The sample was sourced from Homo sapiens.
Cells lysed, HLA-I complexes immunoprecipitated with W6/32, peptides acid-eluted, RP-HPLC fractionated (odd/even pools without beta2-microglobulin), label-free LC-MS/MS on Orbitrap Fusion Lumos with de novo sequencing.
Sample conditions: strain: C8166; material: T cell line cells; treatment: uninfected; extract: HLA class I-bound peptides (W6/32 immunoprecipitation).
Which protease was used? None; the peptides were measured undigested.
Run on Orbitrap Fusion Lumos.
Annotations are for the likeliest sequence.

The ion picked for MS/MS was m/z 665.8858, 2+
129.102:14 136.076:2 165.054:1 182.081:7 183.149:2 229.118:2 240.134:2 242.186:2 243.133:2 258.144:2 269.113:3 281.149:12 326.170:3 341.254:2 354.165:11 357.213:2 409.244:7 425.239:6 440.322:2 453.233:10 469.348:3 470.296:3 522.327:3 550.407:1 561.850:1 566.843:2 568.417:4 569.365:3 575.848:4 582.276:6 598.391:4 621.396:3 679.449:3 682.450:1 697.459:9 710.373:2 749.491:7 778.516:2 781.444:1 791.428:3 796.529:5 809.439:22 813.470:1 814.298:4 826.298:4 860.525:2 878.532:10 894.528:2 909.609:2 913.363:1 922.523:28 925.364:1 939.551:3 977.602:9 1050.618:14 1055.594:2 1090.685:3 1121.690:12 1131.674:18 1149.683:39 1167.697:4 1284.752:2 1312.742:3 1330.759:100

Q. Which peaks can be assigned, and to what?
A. y1 (182.081); y2 (281.149); y3 (409.244); y4 (522.327); y5 (621.396); y6 (749.491); y7 (878.532); y8 (977.602); y9 (1090.685); b3 (354.165); b4 (453.233); b5 (582.276); b6 (710.373); b7 (809.439); b8 (922.523); b9 (1050.618); b10 (1149.683); y7-H2O (860.525); b7-H2O (791.428); b10-H2O (1131.674); a3 (326.170); a4 (425.239); a7 (781.444); a8 (894.528); a10 (1121.690); parent (1330.759); int(VE) (229.118); int(EK-H2O) (240.134); int(IK) (242.186); int(EI) (243.133); int(EK) (258.144); int(KVI) (341.254); int(VEK) (357.213); int(VIKV) (440.322); int(KVIK) (469.348); int(IVEK) (470.296); Imm-Y (136.076)

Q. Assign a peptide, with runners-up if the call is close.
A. [Gln->pyro-Glu]-QEIVEKVIKVY, probability 0.99

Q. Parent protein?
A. NEDD4-binding protein 1 (N4BP1, O75113), residues 361 to 371.

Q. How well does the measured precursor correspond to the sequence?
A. Using the theoretical m/z of 665.8845, one obtains an error of +2.0 ppm.

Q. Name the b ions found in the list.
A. b3, b4, b5, b6, b7, b8, b9 and b10.